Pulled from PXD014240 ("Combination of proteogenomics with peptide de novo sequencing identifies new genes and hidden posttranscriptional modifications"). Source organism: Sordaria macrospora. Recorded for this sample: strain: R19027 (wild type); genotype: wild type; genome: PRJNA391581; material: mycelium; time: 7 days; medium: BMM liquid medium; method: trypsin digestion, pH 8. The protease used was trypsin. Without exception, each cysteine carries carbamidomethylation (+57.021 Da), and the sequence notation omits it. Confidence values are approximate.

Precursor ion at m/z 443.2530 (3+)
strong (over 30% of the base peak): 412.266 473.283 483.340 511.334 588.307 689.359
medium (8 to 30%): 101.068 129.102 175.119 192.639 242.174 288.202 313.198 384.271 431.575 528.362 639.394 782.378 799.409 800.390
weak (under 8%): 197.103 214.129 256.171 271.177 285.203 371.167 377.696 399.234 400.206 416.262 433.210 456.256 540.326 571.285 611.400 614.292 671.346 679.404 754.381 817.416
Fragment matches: y1 = 175.12; y2 = 288.20; y3 = 416.26; y4 = 473.28; y5 = 588.31; y6 = 689.36; y7 = 817.42; b2 = 214.13; b3 = 313.20; b4 = 412.27; b5 = 511.33; b5^2 = 256.17; b6 = 639.39; y2-NH3 = 271.18; y3-NH3 = 399.23; y4-NH3 = 456.26; y5-NH3 = 571.29; y6-H2O = 671.35; y7-H2O = 799.41; y7-NH3 = 800.39; y7-H2O^2 = 400.21; b2-NH3 = 197.10; a3 = 285.20; a4 = 384.27; a5 = 483.34; a6 = 611.40
Peptide: GRVVVQTDGQLR - 99%
Molecular formula: C55H98N20O18
Theoretical neutral mass: 1326.7368 Da
Matched intensity: 81%
Backbone bonds with an ion: 10 of 11
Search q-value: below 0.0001
From protein: Glutamate synthase [NADH] (SMACR_02431, A0A8S8ZNE8)
Location: 1147-1158
Residues the ladder does not order: G1-R2